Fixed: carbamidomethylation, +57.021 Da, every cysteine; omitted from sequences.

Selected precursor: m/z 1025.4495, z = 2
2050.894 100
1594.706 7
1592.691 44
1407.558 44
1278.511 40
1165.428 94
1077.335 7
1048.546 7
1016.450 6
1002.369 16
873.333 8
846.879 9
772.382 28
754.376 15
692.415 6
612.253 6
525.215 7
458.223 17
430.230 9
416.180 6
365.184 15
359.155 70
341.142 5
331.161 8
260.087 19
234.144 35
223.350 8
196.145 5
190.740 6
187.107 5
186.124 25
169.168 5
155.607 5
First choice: VSGDVGKEIYECTSCMSK
Estimated probability: 99%
Modifications: only the fixed ones
Intensity explained: 75%
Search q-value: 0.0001
From protein: Uncharacterized protein (NVIE_003240, A0A060HGQ1)
Protein positions: 22-39
Measured neutral mass: 2048.884 Da
Residues whose order the peaks leave open: V1-S2, G3-D4, G6-K7, C12-T13, S17-K18
Marked peaks:
1165.428 y9
359.155 b4
1592.691 y13
1407.558 y11
1278.511 y10
234.144 y2
772.382 b8
186.124 int GK
260.087 int SGD
458.223 b5
1002.369 y8
365.184 y3
754.376 b8-H2O
430.230 a5
873.333 y7
331.161 a4
525.215 y4
1016.450 prec-H2O++
612.253 y5
187.107 b2
341.142 b4-H2O

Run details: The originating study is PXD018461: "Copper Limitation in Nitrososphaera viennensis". Source species: Nitrososphaera viennensis EN76. Recorded for this sample: strain: EN76; material: cells; treatment: copper limitation (TETA chelator); time: 13 days; extract: TRIzol protein extract. Cleavage enzyme: trypsin. For these measurements the instrument was Q Exactive Plus. Note that fragments of known charge are reported as if singly charged.